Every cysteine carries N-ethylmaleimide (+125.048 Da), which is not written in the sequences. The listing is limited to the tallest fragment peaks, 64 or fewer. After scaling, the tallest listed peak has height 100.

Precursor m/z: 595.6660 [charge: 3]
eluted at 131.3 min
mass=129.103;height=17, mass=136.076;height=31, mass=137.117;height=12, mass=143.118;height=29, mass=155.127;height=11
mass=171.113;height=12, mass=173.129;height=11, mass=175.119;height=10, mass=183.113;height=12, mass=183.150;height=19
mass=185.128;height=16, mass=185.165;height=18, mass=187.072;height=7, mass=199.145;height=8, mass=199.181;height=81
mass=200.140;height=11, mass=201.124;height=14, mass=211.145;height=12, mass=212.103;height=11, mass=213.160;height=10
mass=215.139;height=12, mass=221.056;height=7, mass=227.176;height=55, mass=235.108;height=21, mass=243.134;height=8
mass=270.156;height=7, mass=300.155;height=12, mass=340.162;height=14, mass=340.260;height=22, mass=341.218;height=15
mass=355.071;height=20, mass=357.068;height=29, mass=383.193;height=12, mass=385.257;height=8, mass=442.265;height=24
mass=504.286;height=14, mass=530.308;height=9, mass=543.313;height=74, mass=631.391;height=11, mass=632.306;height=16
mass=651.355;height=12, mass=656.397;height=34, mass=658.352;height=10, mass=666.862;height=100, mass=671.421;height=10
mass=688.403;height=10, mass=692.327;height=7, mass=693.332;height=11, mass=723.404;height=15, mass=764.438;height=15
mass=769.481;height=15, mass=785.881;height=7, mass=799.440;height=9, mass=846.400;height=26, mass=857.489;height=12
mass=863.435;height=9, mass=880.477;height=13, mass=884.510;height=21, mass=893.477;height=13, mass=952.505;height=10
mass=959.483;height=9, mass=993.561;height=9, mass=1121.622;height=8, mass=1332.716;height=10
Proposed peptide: GIPISYGNVDLLTTGVR[Label:13C(6)15N(4)] - confident, 99%
Molecular formula: C73[13C]6H131N17[15N]4O25 | Calculated monoisotopic mass: 1783.9708 Da | Share of listed intensity explained: 25% | Protein match: Phosphoenolpyruvate carboxykinase [GTP] (Pepck1, P20007) | Protein positions: 37-53 | Organism: Drosophila melanogaster | Precursor neutral mass: 1783.976 Da
Peak identities:
- imm. Y, 136.076
- a2, 143.118
- b2, 171.113
- y1, 185.128
- y3, 341.218
- y4, 442.265
- y5, 543.313
- internal PISYGN, 632.306
- y6, 656.397
- y7, 769.481
- y8, 884.510

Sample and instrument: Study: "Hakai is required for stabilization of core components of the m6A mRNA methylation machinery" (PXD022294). Origin (species): Drosophila melanogaster. Enzyme used for proteolysis: trypsin. The measurements used Q Exactive Plus as the mass spectrometer and HCD for fragmentation.